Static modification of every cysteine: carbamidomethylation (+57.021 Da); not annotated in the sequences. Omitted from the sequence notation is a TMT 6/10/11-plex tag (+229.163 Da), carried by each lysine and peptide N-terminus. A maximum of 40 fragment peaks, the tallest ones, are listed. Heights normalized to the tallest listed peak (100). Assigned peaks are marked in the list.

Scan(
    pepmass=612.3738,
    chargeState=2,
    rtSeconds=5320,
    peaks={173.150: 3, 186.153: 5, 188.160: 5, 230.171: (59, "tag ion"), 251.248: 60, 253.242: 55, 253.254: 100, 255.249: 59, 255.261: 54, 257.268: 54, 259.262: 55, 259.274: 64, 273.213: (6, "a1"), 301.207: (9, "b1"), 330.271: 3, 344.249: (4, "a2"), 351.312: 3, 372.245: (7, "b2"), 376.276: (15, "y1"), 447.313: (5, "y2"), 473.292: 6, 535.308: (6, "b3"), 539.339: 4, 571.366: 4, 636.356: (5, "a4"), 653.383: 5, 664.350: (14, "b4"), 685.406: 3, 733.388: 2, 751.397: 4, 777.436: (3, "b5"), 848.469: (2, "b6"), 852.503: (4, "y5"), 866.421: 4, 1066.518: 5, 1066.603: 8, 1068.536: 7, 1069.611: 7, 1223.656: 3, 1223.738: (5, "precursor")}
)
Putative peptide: AAYEIAK (fairly high, 90%)
Mods: only the fixed ones | Elemental formula: C51[13C]8H96N10[15N]2O15 | Calculated monoisotopic mass: 1222.7327 Da | Mass error: +0.3 ppm | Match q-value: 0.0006 | Order taken from the database: none

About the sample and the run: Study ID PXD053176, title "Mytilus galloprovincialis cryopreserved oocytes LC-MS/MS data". The sample analysed here came from Mytilus galloprovincialis. Enzymatic digestion was performed using trypsin. The peptides were measured on LTQ Orbitrap Elite.